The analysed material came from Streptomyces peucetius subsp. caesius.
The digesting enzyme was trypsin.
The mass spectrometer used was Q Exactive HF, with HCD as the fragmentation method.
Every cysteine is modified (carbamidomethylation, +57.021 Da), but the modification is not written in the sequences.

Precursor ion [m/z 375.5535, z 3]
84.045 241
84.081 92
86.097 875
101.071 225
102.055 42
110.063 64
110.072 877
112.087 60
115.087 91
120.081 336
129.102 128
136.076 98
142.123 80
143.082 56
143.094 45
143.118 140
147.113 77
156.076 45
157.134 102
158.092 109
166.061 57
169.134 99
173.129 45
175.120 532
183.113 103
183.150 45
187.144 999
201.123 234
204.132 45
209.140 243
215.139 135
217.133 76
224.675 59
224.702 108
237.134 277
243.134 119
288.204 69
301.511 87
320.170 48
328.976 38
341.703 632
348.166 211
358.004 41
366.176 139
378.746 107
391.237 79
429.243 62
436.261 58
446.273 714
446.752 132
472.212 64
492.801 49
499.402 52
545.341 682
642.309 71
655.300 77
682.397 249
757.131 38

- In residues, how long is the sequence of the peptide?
  Residues: 10.

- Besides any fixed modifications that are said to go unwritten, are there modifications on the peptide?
  No.

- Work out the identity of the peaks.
  84.05 = E-H2O immonium; 86.10 = L/I immonium; 102.06 = E immonium; 110.07 = H immonium; 112.09 = R-NH3 immonium; 158.09 = y1-NH3; 173.13 = internal SL-CO; 175.12 = y1; 183.11 = internal SL-H2O; 187.14 = a2; 201.12 = internal SL; 209.14 = internal VH-CO; 215.14 = b2; 237.13 = internal VH; 243.13 = internal LE; 288.20 = y2; 341.70 = y6 2+; 348.17 = internal EVH-H2O; 366.18 = internal EVH; 391.24 = y7 2+; 429.24 = y4-NH3; 446.27 = y4; 446.75 = y8-H2O 2+; 545.34 = y5; 682.40 = y6

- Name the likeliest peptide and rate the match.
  {"TLEVHVASLR": 0.99}

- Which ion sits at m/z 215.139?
  The ion observed at m/z 215.139 is b2. It represents the first 2 residues (TL), charge 1+.

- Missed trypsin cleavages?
  No, none.